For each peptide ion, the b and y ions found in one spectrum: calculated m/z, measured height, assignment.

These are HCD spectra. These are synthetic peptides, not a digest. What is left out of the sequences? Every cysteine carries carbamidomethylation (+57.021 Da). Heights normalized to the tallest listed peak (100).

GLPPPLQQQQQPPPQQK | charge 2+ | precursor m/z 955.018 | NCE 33
[268.166]=3 (b3)
[275.171]=4 (y2)
[365.218]=1 (b4)
[500.283]=11 (y4)
[597.336]=21 (y5)
[694.388]=67 (y6)
[772.913]=7 (y13 2+)
[821.439]=40 (y14 2+)
[822.447]=2 (y7)
[869.965]=100 (y15 2+)
[950.505]=1 (y8)
[1078.564]=2 (y9)
[1206.623]=3 (y10)
[1215.648]=2 (b11)
[1334.681]=2 (y11)
[1544.818]=5 (y13)
[1641.871]=4 (y14)

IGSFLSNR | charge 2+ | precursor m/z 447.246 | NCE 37
[171.113]=35 (b2)
[175.119]=27 (y1)
[258.145]=9 (b3)
[289.162]=7 (y2)
[376.194]=49 (y3)
[405.213]=3 (b4)
[489.278]=61 (y4)
[636.346]=24 (y5)
[723.378]=37 (y6)
[780.400]=100 (y7)

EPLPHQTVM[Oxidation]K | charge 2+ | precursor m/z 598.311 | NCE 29
[147.113]=48 (y1)
[227.103]=10 (b2)
[294.148]=36 (y2)
[380.195]=16 (y6 2+)
[393.217]=5 (y3)
[428.721]=100 (y7 2+)
[485.263]=21 (y8 2+)
[494.264]=12 (y4)
[533.789]=22 (y9 2+)
[622.323]=16 (y5)
[759.382]=19 (y6)
[856.435]=84 (y7)
[969.519]=3 (y8)
[1049.508]=12 (b9)

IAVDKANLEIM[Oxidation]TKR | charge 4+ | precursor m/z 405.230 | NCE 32
[175.119]=87 (y1)
[185.128]=63 (b2)
[202.634]=6 (y3 2+)
[264.163]=1 (b5 2+)
[276.152]=28 (y4 2+)
[303.214]=22 (y2)
[332.694]=71 (y5 2+)
[356.703]=8 (b7 2+)
[397.215]=18 (y6 2+)
[404.262]=89 (y3)
[407.232]=40 (y10 3+)
[445.575]=48 (y11 3+)
[453.758]=23 (y7 2+)
[478.598]=49 (y12 3+)
[502.277]=72 (y13 3+)
[510.779]=22 (y8 2+)
[527.319]=2 (b5)
[546.298]=61 (y9 2+)
[551.297]=100 (y4)
[598.356]=2 (b6)
[610.345]=60 (y10 2+)
[658.350]=5 (b12 2+)
[664.381]=77 (y5)
[667.858]=98 (y11 2+)
[712.399]=32 (b7)
[717.393]=10 (y12 2+)
[793.424]=37 (y6)
[906.508]=13 (y7)
[954.525]=2 (b9)
[1020.551]=11 (y8)
[1091.588]=14 (y9)

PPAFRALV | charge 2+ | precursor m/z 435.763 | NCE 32
[118.086]=4 (y1)
[195.113]=2 (b2)
[377.224]=2 (b7 2+)
[387.237]=61 (y7 2+)
[458.309]=2 (y4)
[605.377]=20 (y5)
[676.414]=42 (y6)
[773.467]=100 (y7)

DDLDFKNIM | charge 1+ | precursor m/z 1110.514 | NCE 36
[231.061]=40 (b2)
[344.145]=41 (b3)
[459.172]=100 (b4)
[505.280]=23 (y4)
[606.241]=24 (b5)
[652.349]=10 (y5)
[734.336]=5 (b6)
[848.378]=44 (b7)
[961.463]=12 (b8)

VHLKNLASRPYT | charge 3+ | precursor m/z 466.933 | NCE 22
[120.066]=12 (y1)
[237.135]=38 (b2)
[296.682]=4 (b5 2+)
[347.680]=1 (y6 2+)
[350.219]=7 (b3)
[353.224]=23 (b6 2+)
[380.182]=4 (y3)
[388.742]=33 (b7 2+)
[404.222]=3 (y7 2+)
[432.259]=2 (b8 2+)
[478.314]=5 (b4)
[510.309]=7 (b9 2+)
[525.291]=9 (y9 2+)
[536.283]=4 (y4)
[581.833]=100 (y10 2+)
[623.315]=95 (y5)
[640.367]=34 (b11 2+)
[650.362]=24 (y11 2+)
[694.352]=50 (y6)
[705.441]=3 (b6)
[807.436]=8 (y7)
[921.479]=8 (y8)

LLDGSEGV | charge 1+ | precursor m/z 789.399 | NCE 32
[118.086]=46 (y1)
[175.108]=29 (y2)
[227.175]=100 (b2)
[304.150]=53 (y3)
[342.202]=86 (b3)
[391.182]=31 (y4)
[399.224]=41 (b4)
[448.204]=29 (y5)
[486.256]=34 (b5)
[563.231]=41 (y6)
[615.298]=27 (b6)
[672.320]=27 (b7)
[676.315]=25 (y7)

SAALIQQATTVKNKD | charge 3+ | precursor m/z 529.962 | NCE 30
[134.045]=12 (y1)
[159.076]=100 (b2)
[230.114]=96 (b3)
[262.140]=12 (y2)
[343.198]=34 (b4)
[352.701]=3 (y6 2+)
[376.183]=12 (y3)
[403.224]=6 (y7 2+)
[438.743]=4 (y8 2+)
[456.282]=6 (b5)
[502.772]=14 (y9 2+)
[504.278]=22 (y4)
[566.801]=51 (y10 2+)
[603.346]=9 (y5)
[623.344]=97 (y11 2+)
[679.886]=42 (y12 2+)
[704.394]=11 (y6)
[715.404]=65 (y13 2+)
[750.923]=4 (y14 2+)
[805.441]=20 (y7)
[876.479]=21 (y8)
[1004.537]=20 (y9)
[1132.596]=9 (y10)
[1245.680]=2 (y11)

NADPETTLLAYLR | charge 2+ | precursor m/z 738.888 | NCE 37
[175.119]=22 (y1)
[186.087]=72 (b2)
[288.203]=8 (y2)
[301.114]=21 (b3)
[398.167]=1 (b4)
[451.266]=16 (y3)
[522.303]=32 (y4)
[527.210]=1 (b5)
[588.835]=3 (y10 2+)
[635.388]=37 (y5)
[646.348]=3 (y11 2+)
[748.472]=27 (y6)
[849.519]=31 (y7)
[950.567]=49 (y8)
[1079.609]=22 (y9)
[1176.662]=100 (y10)
[1291.689]=9 (y11)